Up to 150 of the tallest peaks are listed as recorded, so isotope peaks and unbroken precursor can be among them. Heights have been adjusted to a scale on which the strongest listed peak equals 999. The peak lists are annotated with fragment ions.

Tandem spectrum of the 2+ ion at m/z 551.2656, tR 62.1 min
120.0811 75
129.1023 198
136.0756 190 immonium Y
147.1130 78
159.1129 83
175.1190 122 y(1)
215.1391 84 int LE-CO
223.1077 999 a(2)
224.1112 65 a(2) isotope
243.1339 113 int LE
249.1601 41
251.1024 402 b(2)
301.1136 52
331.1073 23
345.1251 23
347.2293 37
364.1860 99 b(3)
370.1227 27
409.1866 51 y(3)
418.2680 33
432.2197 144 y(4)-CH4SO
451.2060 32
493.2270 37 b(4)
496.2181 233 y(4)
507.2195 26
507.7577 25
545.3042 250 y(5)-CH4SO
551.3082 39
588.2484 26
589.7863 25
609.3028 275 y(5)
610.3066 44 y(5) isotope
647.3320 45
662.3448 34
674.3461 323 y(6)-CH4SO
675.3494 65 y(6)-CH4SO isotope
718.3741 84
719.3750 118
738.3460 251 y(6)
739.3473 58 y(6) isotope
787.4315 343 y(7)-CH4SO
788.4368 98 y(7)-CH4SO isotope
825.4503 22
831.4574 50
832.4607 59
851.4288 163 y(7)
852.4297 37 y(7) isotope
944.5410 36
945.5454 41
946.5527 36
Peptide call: SYLEISSM[Oxidation]R (confident, 99%)
Formula: C46H76N12O17S | Explained intensity: 76% | Bond coverage: 6 of 8 | Protein match: General transcription factor II-I (GTF2I, P78347) | Organism: Homo sapiens | Stretches of unproven order: S1-Y2, S7-M8

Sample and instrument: Organism: Homo sapiens. Recorded for this sample: strain: MDA-MB-231; material: cell lysate; extract: RNA pull-down with biotinylated antisense probe, on-bead tryptic digest. Enzyme used for proteolysis: trypsin. Mass spectrometer Orbitrap Exploris 480, fragmentation HCD.